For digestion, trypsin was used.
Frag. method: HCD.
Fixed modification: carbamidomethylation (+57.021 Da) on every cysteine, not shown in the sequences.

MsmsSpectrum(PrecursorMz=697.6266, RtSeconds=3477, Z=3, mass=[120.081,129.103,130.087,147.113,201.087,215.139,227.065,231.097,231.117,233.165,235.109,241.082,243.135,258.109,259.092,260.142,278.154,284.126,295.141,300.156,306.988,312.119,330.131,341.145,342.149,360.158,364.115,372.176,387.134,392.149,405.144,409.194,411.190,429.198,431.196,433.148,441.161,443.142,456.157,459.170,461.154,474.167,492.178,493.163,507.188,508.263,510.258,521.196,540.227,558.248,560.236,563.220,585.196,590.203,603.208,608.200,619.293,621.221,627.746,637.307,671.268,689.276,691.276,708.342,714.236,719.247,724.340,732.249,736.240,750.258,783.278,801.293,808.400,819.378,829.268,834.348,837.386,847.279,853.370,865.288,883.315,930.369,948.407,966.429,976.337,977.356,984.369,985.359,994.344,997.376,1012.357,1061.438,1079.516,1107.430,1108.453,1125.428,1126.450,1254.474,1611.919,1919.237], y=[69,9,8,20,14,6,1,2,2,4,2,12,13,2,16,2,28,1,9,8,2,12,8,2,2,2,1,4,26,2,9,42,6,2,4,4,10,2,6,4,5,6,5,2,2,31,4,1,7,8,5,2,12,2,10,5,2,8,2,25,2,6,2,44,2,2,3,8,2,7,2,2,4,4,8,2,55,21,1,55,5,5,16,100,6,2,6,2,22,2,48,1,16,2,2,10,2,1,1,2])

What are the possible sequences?
EGAM[Oxidation]SEEDFIEEAEVMMK
Certainty: secure, 99%
Close rivals: n/a

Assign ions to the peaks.
120.08 Imm-F
129.10 y1-H2O
130.09 y1-NH3
147.11 y1
201.09 EA internal
215.14 IE-CO internal
231.10 EE-CO internal
231.12 VM internal
241.08 EE-H2O internal
243.14 IE internal
258.11 b3
259.09 EE internal
260.14 y2-H2O
278.15 y2
300.16 AEV internal
312.12 EEA-H2O internal
330.13 EEA internal
341.15 b4-CH4SO
342.15 EVM-H2O internal
360.16 EVM internal
372.18 IEE internal
387.13 b4-H2O
392.15 EDF internal
405.14 b4
409.19 y3
429.20 EAEV internal
431.20 AEVM internal
459.17 EEAE internal
461.15 SEED internal
474.17 b5-H2O
492.18 b5
493.16 M[Oxidation]SEE internal
508.26 y4
603.21 b6-H2O
619.29 y5-H2O
621.22 b6
637.31 y5
708.34 y6
732.25 b7-H2O
750.26 b7
801.29 b8-CH4SO
819.38 y7-H2O
837.39 y7
847.28 b8-H2O
865.29 b8
966.43 y8
984.37 a9
994.34 b9-H2O
1012.36 b9
1061.44 b10-CH4SO
1079.52 y9
1107.43 b10-H2O
1254.47 b11